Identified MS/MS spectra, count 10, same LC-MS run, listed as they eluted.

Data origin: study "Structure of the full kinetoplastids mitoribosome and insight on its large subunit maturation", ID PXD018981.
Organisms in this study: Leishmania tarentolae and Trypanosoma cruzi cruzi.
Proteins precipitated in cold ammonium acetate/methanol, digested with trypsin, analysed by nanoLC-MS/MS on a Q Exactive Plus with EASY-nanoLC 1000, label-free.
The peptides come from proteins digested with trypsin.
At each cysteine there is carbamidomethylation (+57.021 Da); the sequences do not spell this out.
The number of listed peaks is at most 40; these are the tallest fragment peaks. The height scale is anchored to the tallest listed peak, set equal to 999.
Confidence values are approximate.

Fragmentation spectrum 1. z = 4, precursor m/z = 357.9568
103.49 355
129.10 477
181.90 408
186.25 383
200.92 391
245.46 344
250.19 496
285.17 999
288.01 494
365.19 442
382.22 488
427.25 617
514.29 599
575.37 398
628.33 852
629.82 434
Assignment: QRPPPPKNPLER
Probability: 90%
Other possibilities: nothing close
Order not fixed by the main ion series: Q1-R2, P6-N8, P9-R12
Peak annotations: 514.29 (y4), 427.25 (y7 2+), 285.17 (b2), 382.22 (b3), 365.19 (b3-NH3)

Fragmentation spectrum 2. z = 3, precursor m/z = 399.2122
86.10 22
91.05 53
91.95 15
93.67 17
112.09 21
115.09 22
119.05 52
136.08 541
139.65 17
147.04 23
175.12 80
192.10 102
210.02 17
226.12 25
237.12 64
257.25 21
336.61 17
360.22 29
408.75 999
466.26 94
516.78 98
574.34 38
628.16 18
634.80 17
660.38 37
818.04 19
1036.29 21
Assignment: YTDPQFIRR
Probability: 99%
Other possibilities: nothing close
Source protein: Putative ribosomal protein L13 (C3747_29g191, A0A2V2VUQ5)
Order not fixed by the main ion series: Q5-R8
Peak annotations: 175.12 (y1), 360.22 (y5 2+), 408.75 (y6 2+), 466.26 (y7 2+), 516.78 (y8 2+), 574.34 (y4-NH3), 237.12 (a2), 226.12 (internal PQ), 86.10 (imm L/I), 112.09 (imm R-NH3), 136.08 (imm Y)

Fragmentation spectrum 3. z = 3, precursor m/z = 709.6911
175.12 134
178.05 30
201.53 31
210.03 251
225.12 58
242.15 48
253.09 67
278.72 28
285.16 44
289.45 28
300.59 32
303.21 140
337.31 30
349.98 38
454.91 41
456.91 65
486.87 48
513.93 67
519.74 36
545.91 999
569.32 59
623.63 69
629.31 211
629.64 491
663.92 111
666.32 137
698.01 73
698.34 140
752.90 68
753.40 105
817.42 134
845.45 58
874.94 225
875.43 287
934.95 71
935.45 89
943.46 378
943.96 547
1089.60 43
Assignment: LQHDEMRQPFYIHEKR
Probability: 99%
Other possibilities: nothing close
Order not fixed by the main ion series: L1-Q2, M6-Q8, P9-I12, H13-E14
Peak annotations: 175.12 (y1), 303.21 (y2), 569.32 (y4), 285.16 (y4 2+), 1089.60 (y8), 752.90 (y11 2+), 817.42 (y12 2+), 874.94 (y13 2+), 943.46 (y14 2+), 629.31 (y14 3+), 242.15 (b2), 519.74 (b8 2+), 934.95 (y14-NH3 2+), 225.12 (b2-NH3), 753.40 (y11 2+ iso1), 875.43 (y13 2+ iso1), 935.45 (y14-NH3 2+ iso1), 943.96 (y14 2+ iso1)

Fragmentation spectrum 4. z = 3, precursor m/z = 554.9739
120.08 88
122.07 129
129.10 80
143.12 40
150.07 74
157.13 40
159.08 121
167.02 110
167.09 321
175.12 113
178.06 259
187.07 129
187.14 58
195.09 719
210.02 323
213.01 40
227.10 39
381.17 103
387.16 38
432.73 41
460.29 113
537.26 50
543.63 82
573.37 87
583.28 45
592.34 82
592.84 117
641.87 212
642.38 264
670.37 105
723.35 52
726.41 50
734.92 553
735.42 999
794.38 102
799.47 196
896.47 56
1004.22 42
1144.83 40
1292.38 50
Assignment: GHWVLRDPEIAITR
Probability: 99%
Other possibilities: nothing close
Order not fixed by the main ion series: G1-H2, L5-D7, P8-E9, A11-T13
Peak annotations: 175.12 (y1), 460.29 (y4), 573.37 (y5), 799.47 (y7), 592.34 (y10 2+), 641.87 (y11 2+), 734.92 (y12 2+), 195.09 (b2), 381.17 (b3), 432.73 (b7 2+), 896.47 (y8-H2O), 726.41 (y12-NH3 2+), 537.26 (b9-NH3 2+), 167.09 (a2), 227.10 (internal PE), 592.84 (y10 2+ iso1), 642.38 (y11 2+ iso1)

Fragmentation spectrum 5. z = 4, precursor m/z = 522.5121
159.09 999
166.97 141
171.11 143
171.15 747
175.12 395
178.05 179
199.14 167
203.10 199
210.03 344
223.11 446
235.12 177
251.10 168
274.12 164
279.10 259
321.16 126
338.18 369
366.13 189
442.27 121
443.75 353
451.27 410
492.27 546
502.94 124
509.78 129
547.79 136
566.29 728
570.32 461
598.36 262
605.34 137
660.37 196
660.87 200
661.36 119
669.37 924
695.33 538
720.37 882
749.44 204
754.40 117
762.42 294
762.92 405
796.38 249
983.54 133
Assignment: KGIDALKEYDSATEDIYR
Probability: 90%
Other possibilities: nothing close
Order not fixed by the main ion series: K1-L6, K7-Y9, D10-A12
Peak annotations: 175.12 (y1), 338.18 (y2), 451.27 (y3), 566.29 (y4), 695.33 (y5), 796.38 (y6), 598.36 (b6), 509.78 (b9 2+), 321.16 (y2-NH3), 366.13 (internal YDS)

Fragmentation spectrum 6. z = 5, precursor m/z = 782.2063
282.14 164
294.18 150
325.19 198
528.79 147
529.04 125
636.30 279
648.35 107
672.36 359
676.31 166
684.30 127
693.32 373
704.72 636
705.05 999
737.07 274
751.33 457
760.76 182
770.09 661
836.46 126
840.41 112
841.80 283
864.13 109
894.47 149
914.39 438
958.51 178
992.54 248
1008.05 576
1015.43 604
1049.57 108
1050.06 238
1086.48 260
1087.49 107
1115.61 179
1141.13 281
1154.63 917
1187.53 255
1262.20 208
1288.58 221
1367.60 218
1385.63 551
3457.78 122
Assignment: TIPINPQKPFKLHTAGRDDVPPVPTTATYDTEQMK
Probability: 90%
Other possibilities: nothing close
Order not fixed by the main ion series: T1-V23, T31-K35
Peak annotations: 636.30 (y5), 751.33 (y6), 914.39 (y7), 1015.43 (y8), 1086.48 (y9), 1187.53 (y10), 1288.58 (y11), 1385.63 (y12), 693.32 (y12 2+), 1367.60 (y12-H2O), 684.30 (y12-H2O 2+), 294.18 (b3-H2O), 1154.63 (b21-H2O 2+), 325.19 (internal PIN)

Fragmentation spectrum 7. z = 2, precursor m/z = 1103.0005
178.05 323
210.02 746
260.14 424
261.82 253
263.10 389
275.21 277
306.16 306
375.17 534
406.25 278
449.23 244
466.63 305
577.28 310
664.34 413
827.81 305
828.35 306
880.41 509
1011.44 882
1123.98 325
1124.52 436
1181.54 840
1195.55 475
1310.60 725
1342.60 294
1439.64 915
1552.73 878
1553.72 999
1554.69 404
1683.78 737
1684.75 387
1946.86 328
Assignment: MKDFMLEEGIMTDEEMKK
Probability: 99%
Other possibilities: nothing close
Order not fixed by the main ion series: M1-K2, T12-D13
Peak annotations: 275.21 (y2), 406.25 (y3), 664.34 (y5), 880.41 (y7), 1011.44 (y8), 1124.52 (y9), 1181.54 (y10), 1310.60 (y11), 1439.64 (y12), 1552.73 (y13), 1683.78 (y14), 260.14 (b2), 375.17 (b3), 263.10 (internal DF), 1553.72 (y13 iso1)

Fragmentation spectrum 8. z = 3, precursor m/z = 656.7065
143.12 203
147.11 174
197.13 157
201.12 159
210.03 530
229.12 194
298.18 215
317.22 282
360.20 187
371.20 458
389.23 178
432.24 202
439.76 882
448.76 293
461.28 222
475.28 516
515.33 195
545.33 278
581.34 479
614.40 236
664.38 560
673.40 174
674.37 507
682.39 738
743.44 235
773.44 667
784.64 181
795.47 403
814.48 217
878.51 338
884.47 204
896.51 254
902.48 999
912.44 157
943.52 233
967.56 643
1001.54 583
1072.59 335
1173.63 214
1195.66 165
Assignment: RVDPLTLTAVEVEIDGIK
Probability: 99%
Other possibilities: nothing close
Order not fixed by the main ion series: R1-D3, P4-L5, G16-I17
Peak annotations: 147.11 (y1), 317.22 (y3), 432.24 (y4), 545.33 (y5), 674.37 (y6), 773.44 (y7), 902.48 (y8), 1001.54 (y9), 1072.59 (y10), 1173.63 (y11), 371.20 (b3), 581.34 (b5), 682.39 (b6), 795.47 (b7), 896.51 (b8), 448.76 (b8 2+), 967.56 (b9), 1195.66 (b11), 884.47 (y8-H2O), 664.38 (b6-H2O), 389.23 (b7-H2O 2+), 878.51 (b8-H2O), 439.76 (b8-H2O 2+), 475.28 (b9-H2O 2+), 201.12 (internal VE-CO), 229.12 (internal VE)

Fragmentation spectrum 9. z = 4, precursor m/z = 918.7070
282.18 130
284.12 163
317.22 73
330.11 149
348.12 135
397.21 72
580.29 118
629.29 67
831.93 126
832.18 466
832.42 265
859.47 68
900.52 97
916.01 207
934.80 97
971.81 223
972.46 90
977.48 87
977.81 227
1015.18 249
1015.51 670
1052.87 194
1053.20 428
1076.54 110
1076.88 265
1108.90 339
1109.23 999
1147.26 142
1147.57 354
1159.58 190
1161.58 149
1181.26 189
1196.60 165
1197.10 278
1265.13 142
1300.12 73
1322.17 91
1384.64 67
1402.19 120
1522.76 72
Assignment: MTDPALLQCLHACNTDIGERLQYEVGQLQVAK
Probability: 90%
Other possibilities: nothing close
Order not fixed by the main ion series: M1-T2, C9-L10, A12-D16, G18-Q29, V30-K32
Peak annotations: 317.22 (y3), 859.47 (y15 2+), 916.01 (y16 2+), 1196.60 (y21 2+), 1265.13 (y22 2+), 934.80 (y24 3+), 977.48 (y25 3+), 1015.18 (y26 3+), 1052.87 (y27 3+), 1076.54 (y28 3+), 1108.90 (y29 3+), 1147.26 (y30 3+), 348.12 (b3), 629.29 (b6), 330.11 (b3-H2O), 282.18 (internal PAL), 284.12 (internal DPA), 397.21 (internal DPAL), 977.81 (y25 3+ iso1), 1053.20 (y27 3+ iso1), 1076.88 (y28 3+ iso1), 1109.23 (y29 3+ iso1), 1197.10 (y21 2+ iso1)

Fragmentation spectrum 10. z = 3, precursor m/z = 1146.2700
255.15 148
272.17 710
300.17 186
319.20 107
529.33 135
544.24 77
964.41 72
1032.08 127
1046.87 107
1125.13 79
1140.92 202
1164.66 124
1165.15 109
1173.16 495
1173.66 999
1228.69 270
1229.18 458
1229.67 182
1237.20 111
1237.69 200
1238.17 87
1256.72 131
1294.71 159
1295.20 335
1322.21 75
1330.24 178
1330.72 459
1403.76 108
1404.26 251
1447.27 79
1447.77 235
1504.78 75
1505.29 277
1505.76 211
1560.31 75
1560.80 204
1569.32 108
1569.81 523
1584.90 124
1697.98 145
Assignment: WIEDSFADQPSVNHIINTLSEIERLPITAK
Probability: 90%
Other possibilities: nothing close
Order not fixed by the main ion series: W1-I2, P10-I15, N17-L19, S20-L25, P26-I27, T28-K30
Peak annotations: 319.20 (y3), 529.33 (y5), 1256.72 (y11), 1584.90 (y14), 1697.98 (y15), 1173.16 (y21 2+), 1237.20 (y22 2+), 1294.71 (y23 2+), 1330.24 (y24 2+), 1403.76 (y25 2+), 1447.27 (y26 2+), 1504.78 (y27 2+), 1569.32 (y28 2+), 300.17 (b2), 544.24 (b4), 964.41 (b8), 1164.66 (y21-NH3 2+), 1228.69 (y22-NH3 2+), 1560.31 (y28-H2O 2+), 1560.80 (y28-NH3 2+), 272.17 (a2), 1173.66 (y21 2+ iso1), 1229.18 (y22-NH3 2+ iso1), 1295.20 (y23 2+ iso1), 1404.26 (y25 2+ iso1), 1447.77 (y26 2+ iso1)